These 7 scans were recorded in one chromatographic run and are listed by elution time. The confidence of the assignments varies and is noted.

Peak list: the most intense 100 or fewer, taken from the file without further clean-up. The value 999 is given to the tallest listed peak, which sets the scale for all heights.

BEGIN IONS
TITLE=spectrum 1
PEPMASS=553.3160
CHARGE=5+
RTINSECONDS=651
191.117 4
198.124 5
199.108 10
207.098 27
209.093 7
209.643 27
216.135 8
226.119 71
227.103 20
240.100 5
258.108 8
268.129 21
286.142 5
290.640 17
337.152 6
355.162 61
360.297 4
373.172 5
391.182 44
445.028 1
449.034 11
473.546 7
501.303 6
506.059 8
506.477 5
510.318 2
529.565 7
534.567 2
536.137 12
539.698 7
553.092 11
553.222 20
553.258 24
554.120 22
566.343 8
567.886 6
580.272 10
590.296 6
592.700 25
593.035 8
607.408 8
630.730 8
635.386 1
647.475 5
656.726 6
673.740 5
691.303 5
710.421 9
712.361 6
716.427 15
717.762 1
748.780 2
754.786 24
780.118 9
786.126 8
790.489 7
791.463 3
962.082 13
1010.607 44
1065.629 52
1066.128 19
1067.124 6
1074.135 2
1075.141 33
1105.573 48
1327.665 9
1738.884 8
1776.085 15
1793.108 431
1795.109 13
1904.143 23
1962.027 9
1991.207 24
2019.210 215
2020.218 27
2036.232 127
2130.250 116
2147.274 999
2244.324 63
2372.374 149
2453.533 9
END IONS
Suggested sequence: SKQKKKKTKKPKEPQPEQPQPSTS
Chance of being right: 90%
Labelled peaks: 198.124 (b2-H2O) | 199.108 (b2-NH3) | 207.098 (y2) | 209.093 (int(EP-H2O)) | 216.135 (b2) | 226.119 (int(PQ)) | 227.103 (int(EP)) | 240.100 (int(EQ-H2O)) | 258.108 (int(EQ)) | 268.129 (int(PST-H2O)) | 286.142 (int(PST)) | 337.152 (int(EPQ-H2O)) | 355.162 (int(EPQ)) | 373.172 (y4-H2O) | 391.182 (y4) | 580.272 (int(PQPEQ)) | 607.408 (b10++) | 630.730 (b16+++) | 673.740 (b17+++) | 716.427 (b18+++) | 748.780 (b19+++) | 791.463 (b20+++) | 1065.629 (b18-NH3++) | 1066.128 (b18-NH3++ 13C) | 1074.135 (b18++) | 1776.085 (b15-NH3) | 1793.108 (b15) | 1991.207 (a17) | 2019.210 (b17) | 2020.218 (b17 13C) | 2130.250 (b18-NH3) | 2147.274 (b18) | 2244.324 (b19) | 2372.374 (b20)

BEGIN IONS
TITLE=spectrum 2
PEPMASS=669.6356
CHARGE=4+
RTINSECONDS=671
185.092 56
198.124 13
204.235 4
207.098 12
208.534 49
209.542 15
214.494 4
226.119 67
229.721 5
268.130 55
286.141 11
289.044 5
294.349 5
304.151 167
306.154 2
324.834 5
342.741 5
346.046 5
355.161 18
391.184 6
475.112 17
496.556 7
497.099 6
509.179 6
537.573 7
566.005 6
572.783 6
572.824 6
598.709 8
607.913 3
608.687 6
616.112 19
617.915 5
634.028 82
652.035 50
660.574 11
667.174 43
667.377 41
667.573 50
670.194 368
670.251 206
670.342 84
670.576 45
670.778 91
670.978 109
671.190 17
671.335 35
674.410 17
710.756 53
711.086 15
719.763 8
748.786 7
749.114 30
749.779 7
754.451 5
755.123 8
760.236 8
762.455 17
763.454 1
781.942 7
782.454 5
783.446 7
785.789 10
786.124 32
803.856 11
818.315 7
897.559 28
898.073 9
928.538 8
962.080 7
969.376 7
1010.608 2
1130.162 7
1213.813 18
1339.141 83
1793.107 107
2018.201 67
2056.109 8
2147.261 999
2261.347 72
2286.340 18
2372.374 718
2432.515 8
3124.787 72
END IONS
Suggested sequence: SKQKKKKTKKPKEPQPEQPQPST
Chance of being right: 60%
Labelled peaks: 185.092 (int(PS)) | 198.124 (b2-H2O) | 207.098 (y2) | 226.119 (int(PQ)) | 286.141 (y3-H2O) | 304.151 (y3) | 355.161 (int(EPQ)) | 748.786 (b19+++) | 1213.813 (b10) | 1793.107 (b15) | 2147.261 (b18) | 2372.374 (b20)

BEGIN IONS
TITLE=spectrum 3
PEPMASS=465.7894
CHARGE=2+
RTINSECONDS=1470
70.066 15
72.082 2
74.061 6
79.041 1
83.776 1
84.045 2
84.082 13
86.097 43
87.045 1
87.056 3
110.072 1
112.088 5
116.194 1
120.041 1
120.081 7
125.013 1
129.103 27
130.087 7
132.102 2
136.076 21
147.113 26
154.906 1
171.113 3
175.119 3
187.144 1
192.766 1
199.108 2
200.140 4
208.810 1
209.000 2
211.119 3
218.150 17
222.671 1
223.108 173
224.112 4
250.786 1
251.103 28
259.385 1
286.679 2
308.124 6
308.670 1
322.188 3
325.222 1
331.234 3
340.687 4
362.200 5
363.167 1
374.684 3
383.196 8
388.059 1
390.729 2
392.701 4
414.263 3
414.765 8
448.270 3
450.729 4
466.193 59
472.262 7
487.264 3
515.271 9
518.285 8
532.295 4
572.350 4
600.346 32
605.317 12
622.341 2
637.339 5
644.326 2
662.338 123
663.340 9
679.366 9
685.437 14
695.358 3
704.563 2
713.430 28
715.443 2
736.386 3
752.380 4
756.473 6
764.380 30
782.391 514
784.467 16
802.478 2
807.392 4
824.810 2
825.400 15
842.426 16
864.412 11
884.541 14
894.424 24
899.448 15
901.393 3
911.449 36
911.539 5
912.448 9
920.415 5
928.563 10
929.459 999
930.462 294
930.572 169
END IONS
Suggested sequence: ARGTTILAK
Chance of being right: 90%
Labelled peaks: 74.061 (T immonium) | 84.082 (K-NH3 immonium) | 86.097 (L/I immonium) | 112.088 (R-NH3 immonium) | 129.103 (y1-H2O) | 130.087 (y1-NH3) | 147.113 (y1) | 200.140 (y2-H2O) | 211.119 (b2-NH3) | 218.150 (y2) | 331.234 (y3) | 487.264 (b5) | 572.350 (a6) | 600.346 (b6) | 685.437 (a7) | 713.430 (b7) | 756.473 (a8) | 784.467 (b8) | 930.572 (parent)

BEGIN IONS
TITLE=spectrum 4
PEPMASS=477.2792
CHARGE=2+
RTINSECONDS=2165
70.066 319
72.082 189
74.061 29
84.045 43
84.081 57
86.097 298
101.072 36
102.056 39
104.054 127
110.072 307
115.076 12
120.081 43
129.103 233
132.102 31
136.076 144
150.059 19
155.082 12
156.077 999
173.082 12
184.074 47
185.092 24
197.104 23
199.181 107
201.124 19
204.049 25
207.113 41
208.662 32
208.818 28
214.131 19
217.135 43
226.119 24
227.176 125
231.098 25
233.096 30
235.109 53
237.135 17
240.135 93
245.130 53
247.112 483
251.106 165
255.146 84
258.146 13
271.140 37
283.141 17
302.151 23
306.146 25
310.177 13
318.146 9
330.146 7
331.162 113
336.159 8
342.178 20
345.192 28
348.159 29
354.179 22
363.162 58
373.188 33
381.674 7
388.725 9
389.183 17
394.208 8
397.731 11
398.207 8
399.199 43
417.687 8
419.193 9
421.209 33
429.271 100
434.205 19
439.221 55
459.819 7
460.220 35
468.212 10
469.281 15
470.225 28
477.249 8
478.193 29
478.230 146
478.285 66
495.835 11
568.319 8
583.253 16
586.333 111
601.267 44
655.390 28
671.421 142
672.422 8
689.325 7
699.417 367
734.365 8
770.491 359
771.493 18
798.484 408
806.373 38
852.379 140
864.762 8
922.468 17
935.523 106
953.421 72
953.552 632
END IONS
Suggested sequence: GRLASTLVH
Chance of being right: 95%
Labelled peaks: 72.082 (V immonium) | 74.061 (T immonium) | 86.097 (L/I immonium) | 110.072 (H immonium) | 156.077 (y1) | 197.104 (b2-NH3) | 214.131 (b2) | 237.135 (y2-H2O) | 255.146 (y2) | 469.281 (y4) | 568.319 (b6-H2O) | 586.333 (b6) | 671.421 (a7) | 672.422 (a7 13C) | 699.417 (b7) | 770.491 (a8) | 771.493 (a8 13C) | 798.484 (b8) | 953.552 (parent)

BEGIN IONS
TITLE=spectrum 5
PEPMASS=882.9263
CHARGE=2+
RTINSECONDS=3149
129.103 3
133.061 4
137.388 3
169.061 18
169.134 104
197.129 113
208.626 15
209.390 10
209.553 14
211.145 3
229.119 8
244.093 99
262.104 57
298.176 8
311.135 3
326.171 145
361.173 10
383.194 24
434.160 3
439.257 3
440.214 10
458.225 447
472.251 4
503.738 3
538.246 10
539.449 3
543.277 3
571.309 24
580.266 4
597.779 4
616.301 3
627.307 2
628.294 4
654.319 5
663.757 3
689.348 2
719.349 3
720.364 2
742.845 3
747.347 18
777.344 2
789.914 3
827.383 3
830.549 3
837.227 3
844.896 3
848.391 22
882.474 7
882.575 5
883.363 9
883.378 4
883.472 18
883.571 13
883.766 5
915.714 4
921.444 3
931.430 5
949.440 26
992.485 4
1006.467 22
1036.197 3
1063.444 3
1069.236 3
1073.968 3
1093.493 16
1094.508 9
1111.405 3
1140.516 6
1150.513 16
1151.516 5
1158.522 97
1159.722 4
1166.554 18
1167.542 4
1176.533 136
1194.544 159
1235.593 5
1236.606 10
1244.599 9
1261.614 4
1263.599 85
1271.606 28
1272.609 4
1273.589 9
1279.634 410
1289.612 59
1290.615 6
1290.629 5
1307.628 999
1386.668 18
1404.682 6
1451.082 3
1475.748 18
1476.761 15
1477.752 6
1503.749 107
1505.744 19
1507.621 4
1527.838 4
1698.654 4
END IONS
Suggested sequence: LSDRSGMTTGSTLPVEGG
Chance of being right: 90%
Labelled peaks: 133.061 (y2) | 169.134 (int(PV-CO)) | 197.129 (int(PV)) | 211.145 (int(LP)) | 229.119 (int(VE)) | 244.093 (y3-H2O) | 262.104 (y3) | 326.171 (int(PVE)) | 361.173 (y4) | 383.194 (int(PVEG)) | 439.257 (int(LPVE)) | 440.214 (y5-H2O) | 458.225 (y5) | 472.251 (b4) | 503.738 (b10++) | 538.246 (b11-H2O++) | 571.309 (y6) | 597.779 (b12++) | 616.301 (b6) | 654.319 (b13++) | 719.349 (a7) | 747.347 (b7) | 848.391 (b8) | 921.444 (a9) | 931.430 (b9-H2O) | 949.440 (b9) | 1006.467 (b10) | 1093.493 (b11) | 1166.554 (a12) | 1176.533 (b12-H2O) | 1194.544 (b12) | 1279.634 (a13) | 1289.612 (b13-H2O) | 1290.615 (b13-H2O 13C) | 1307.628 (b13) | 1386.668 (b14-H2O) | 1404.682 (b14) | 1475.748 (a15) | 1476.761 (a15 13C) | 1503.749 (b15)

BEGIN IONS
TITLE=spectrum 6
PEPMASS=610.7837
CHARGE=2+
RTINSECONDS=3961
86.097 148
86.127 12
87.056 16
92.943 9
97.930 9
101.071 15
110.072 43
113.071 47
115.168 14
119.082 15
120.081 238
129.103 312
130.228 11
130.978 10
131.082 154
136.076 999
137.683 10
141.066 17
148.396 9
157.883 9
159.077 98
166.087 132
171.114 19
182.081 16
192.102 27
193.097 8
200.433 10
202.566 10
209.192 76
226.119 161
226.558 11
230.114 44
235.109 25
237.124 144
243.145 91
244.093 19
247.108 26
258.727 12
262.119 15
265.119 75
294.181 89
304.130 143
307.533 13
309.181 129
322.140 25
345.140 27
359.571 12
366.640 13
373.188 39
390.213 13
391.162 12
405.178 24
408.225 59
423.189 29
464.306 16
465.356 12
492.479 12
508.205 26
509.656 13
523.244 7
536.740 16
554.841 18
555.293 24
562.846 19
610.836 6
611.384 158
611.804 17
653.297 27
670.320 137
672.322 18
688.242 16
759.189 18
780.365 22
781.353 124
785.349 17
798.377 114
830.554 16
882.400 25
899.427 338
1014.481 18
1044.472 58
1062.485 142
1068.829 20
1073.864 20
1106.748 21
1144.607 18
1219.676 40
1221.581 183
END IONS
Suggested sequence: GTYTQDFNKF
Chance of being right: 99%
Labelled peaks: 87.056 (N immonium) | 101.071 (Q immonium) | 120.081 (F immonium) | 131.082 (a2) | 136.076 (Y immonium) | 141.066 (b2-H2O) | 159.077 (b2) | 166.087 (y1) | 230.114 (int(TQ)) | 237.124 (int(TY-CO)) | 243.145 (int(NK)) | 244.093 (int(QD)) | 247.108 (int(TY-H2O)) | 262.119 (int(FN)) | 265.119 (int(TY)) | 294.181 (y2) | 304.130 (b3-H2O) | 322.140 (b3) | 345.140 (int(TQD)) | 390.213 (y3-H2O) | 391.162 (int(QDF)) | 405.178 (b4-H2O) | 408.225 (y3) | 423.189 (b4) | 508.205 (int(YTQD)) | 555.293 (y4) | 653.297 (y5-NH3) | 670.320 (y5) | 780.365 (y6-H2O) | 781.353 (y6-NH3) | 798.377 (y6) | 882.400 (y7-NH3) | 899.427 (y7) | 1044.472 (y8-H2O) | 1062.485 (y8)

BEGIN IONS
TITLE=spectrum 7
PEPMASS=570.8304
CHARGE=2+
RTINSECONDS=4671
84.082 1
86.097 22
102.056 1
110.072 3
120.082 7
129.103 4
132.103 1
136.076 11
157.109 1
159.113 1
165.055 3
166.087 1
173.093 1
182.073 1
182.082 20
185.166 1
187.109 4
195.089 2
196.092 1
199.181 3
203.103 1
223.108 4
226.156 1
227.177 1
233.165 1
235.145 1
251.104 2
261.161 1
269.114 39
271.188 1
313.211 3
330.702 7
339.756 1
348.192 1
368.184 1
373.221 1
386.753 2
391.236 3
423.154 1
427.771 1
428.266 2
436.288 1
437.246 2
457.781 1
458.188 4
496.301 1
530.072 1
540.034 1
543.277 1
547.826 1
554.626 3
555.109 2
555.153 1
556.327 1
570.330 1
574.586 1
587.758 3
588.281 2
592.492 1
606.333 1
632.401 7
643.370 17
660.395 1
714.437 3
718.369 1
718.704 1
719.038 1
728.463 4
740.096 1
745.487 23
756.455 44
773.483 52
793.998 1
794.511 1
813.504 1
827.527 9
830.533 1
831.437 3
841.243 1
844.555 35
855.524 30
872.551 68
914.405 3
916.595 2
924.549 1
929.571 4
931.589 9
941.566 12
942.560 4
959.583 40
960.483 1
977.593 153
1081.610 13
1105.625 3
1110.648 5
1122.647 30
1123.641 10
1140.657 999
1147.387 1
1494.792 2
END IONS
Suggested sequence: RRLSFLVSY
Chance of being right: 90%
Labelled peaks: 86.097 (L/I immonium) | 120.082 (F immonium) | 136.076 (Y immonium) | 182.082 (y1) | 251.104 (y2-H2O) | 269.114 (y2) | 313.211 (b2) | 330.702 (b5++) | 348.192 (int(LSF)) | 368.184 (y3) | 427.771 (b7-H2O++) | 428.266 (b7-NH3++) | 496.301 (b4-NH3) | 632.401 (a5) | 643.370 (b5-NH3) | 660.395 (b5) | 745.487 (a6) | 756.455 (b6-NH3) | 773.483 (b6) | 844.555 (a7) | 855.524 (b7-NH3) | 872.551 (b7) | 931.589 (a8) | 941.566 (b8-H2O) | 959.583 (b8) | 1140.657 (parent)

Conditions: The material is from Homo sapiens. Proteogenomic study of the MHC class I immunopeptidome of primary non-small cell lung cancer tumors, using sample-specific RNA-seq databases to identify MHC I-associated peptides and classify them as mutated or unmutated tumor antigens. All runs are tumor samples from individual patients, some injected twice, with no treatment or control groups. Conditions of this sample: material: lung tumor tissue; clinical group: non-small cell lung carcinoma; extract: MHC class I immunoprecipitation (W6/32), eluted peptides. No digest: the peptides were measured without adding a protease. The mass spectrometer used for acquisition was orbitrap.